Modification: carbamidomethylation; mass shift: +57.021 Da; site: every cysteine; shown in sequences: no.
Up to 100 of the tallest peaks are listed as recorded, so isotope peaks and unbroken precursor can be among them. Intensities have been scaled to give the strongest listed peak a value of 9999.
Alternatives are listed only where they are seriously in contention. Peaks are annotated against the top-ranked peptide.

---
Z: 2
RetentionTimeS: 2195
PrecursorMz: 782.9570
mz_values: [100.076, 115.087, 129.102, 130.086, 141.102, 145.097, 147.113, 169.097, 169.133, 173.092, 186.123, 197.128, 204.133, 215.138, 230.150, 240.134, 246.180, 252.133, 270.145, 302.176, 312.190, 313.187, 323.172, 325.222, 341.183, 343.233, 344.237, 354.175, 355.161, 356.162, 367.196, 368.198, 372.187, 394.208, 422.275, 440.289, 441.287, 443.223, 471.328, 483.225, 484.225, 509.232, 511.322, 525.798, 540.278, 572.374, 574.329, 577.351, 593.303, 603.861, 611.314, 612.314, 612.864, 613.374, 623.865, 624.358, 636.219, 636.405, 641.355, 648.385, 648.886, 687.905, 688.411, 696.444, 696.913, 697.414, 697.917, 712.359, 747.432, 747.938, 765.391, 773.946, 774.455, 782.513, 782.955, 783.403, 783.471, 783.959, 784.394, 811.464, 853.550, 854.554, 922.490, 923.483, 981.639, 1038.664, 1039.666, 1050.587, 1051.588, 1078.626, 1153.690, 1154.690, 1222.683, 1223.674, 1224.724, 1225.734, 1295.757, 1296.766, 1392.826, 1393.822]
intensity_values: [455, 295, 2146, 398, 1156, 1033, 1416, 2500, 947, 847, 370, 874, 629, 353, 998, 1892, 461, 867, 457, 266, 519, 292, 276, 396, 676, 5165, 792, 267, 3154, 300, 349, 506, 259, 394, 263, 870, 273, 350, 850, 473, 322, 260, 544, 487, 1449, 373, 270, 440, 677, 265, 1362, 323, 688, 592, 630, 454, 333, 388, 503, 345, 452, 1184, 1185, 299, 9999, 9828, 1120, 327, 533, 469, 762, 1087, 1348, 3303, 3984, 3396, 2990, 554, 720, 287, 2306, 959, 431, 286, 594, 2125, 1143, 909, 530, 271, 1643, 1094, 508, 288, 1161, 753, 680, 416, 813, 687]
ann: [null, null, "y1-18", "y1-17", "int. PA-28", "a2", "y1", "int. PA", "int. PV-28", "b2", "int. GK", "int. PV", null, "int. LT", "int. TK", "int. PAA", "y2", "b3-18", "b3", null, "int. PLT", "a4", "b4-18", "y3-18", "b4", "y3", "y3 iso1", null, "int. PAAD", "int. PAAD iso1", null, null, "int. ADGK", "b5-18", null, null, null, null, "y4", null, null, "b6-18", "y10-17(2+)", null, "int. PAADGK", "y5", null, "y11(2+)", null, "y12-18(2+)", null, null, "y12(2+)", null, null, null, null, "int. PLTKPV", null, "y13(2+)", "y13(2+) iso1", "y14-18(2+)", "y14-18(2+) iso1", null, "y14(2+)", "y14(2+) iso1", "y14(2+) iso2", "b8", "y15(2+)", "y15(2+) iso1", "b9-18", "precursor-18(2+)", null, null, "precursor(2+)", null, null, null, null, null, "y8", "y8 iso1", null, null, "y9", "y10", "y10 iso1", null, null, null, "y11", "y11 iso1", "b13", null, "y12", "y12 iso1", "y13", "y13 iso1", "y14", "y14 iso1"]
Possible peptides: {"ATPAADGKAPLTKPVK": "99%"}
Precursor error: +0.6 ppm
Backbone bonds with an ion: 13 of 15
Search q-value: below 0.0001

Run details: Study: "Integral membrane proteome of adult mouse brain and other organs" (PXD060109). The sample was prepared from Mus musculus. Experimental condition: genotype: wild type; material: forebrain; extract: integral membrane fraction (carbonate-extracted); time: adult. Proteins were subjected to digestion with trypsin.